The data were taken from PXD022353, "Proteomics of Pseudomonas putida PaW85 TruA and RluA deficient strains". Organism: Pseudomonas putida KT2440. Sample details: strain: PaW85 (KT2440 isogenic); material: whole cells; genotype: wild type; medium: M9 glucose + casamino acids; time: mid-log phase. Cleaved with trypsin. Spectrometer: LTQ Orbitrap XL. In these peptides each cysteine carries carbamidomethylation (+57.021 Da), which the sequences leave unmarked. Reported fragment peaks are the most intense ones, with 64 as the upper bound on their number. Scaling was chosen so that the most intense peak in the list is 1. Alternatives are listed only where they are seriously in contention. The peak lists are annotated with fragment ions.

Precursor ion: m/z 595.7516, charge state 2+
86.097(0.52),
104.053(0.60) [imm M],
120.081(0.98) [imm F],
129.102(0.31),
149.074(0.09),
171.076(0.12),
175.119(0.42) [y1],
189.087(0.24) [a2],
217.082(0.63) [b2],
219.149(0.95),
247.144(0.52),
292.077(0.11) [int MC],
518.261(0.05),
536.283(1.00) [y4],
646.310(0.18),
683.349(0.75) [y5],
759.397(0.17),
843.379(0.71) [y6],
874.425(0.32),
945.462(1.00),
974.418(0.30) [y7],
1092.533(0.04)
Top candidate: TDMCFPTYR
Confidence: 99%
Modifications: only the fixed ones
Elemental formula: C51H75N13O16S2
Theoretical neutral mass: 1189.4896 Da
Explained intensity: 57%
Bonds covered: 5 of 8
Measured neutral mass: 1189.489 Da
Another precursor seems to contribute: VFADLQEVDR (2+, m/z 596.30): b2 (247.144); y5 (646.310); y6 (759.397); y7 (874.425); y8 (945.462); y9 (1092.533)